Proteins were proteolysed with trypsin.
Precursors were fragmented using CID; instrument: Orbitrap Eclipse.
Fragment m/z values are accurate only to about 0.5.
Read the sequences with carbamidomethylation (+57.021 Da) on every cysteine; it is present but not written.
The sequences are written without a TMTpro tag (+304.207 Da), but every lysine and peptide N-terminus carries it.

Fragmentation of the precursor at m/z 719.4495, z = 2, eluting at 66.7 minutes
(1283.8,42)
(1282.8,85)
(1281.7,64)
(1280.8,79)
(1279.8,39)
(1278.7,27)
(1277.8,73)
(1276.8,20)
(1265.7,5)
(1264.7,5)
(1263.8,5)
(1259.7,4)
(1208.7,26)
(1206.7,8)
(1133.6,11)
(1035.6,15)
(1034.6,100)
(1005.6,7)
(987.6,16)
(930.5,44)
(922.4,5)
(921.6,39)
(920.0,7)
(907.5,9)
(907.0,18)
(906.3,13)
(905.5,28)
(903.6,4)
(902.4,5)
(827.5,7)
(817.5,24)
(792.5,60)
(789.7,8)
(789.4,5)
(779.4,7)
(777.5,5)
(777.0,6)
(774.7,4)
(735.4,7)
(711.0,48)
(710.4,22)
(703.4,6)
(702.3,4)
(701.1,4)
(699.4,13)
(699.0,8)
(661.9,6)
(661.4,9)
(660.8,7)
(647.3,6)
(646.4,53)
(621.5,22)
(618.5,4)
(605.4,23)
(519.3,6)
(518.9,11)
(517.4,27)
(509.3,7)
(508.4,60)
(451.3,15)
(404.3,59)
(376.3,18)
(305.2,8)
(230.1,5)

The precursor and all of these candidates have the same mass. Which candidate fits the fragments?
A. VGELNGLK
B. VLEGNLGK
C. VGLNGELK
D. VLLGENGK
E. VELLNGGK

(B)
The number of matched b and y ions is 9 for A, 14 for B, 5 for C, 9 for D and 10 for E.

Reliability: 99%
Interpreted peaks: [(1034.6, "y7"), (792.5, "y5"), (508.4, "y2"), (404.3, "b1"), (646.4, "b3"), (930.5, "b6"), (921.6, "y6"), (517.4, "b2"), (817.5, "b5"), (710.4, "p-H2O++"), (621.5, "y3"), (376.3, "a1"), (987.6, "b7"), (1035.6, "y7 iso1"), (451.3, "y1"), (735.4, "y4"), (509.3, "y2 iso1"), (703.4, "b4"), (647.3, "b3 iso1"), (922.4, "y6 iso1"), (789.4, "a5"), (618.5, "a3")]